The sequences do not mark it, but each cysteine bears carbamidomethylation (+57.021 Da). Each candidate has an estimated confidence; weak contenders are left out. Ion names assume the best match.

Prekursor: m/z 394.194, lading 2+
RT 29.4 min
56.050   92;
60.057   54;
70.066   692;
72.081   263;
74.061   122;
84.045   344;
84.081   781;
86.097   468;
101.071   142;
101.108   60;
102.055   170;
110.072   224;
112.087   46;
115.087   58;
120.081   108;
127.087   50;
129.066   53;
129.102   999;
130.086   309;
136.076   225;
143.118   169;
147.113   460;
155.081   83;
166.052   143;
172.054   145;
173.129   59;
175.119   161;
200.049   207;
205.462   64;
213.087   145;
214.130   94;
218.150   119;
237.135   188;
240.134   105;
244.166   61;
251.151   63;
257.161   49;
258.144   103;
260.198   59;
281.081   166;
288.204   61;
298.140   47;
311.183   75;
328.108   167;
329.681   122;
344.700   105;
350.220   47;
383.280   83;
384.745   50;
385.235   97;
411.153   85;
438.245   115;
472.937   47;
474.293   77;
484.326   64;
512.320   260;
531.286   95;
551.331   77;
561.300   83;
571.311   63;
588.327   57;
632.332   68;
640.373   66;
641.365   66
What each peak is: [(129.102, "y1-H2O"), (84.081, "K-NH3 immonium"), (70.066, "P immonium"), (86.097, "L/I immonium"), (147.113, "y1"), (84.045, "E-H2O immonium"), (130.086, "y1-NH3"), (102.055, "E immonium"), (328.108, "b3"), (213.087, "b2"), (218.150, "y2"), (101.108, "K immonium")]
ID: DPDLEAK
Match confidence: probable, 90%
Mods: none
Chemical formula: C33H54N8O14
Calculated mass: 786.3759 Da
From protein: Probable ATP-dependent RNA helicase DDX49 (DDX49, Q9Y6V7)
Residues whose order the peaks leave open: D1-P2, L4-E5

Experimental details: Derived from Homo sapiens. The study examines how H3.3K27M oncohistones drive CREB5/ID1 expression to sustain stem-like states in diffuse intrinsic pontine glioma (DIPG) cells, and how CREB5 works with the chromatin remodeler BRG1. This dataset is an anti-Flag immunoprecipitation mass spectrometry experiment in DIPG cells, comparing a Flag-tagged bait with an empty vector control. Sample details: material: cells; extract: anti-Flag immunoprecipitation. Digestion was done with trypsin. The mass spectrometer used was Q Exactive HF, with HCD as the fragmentation method.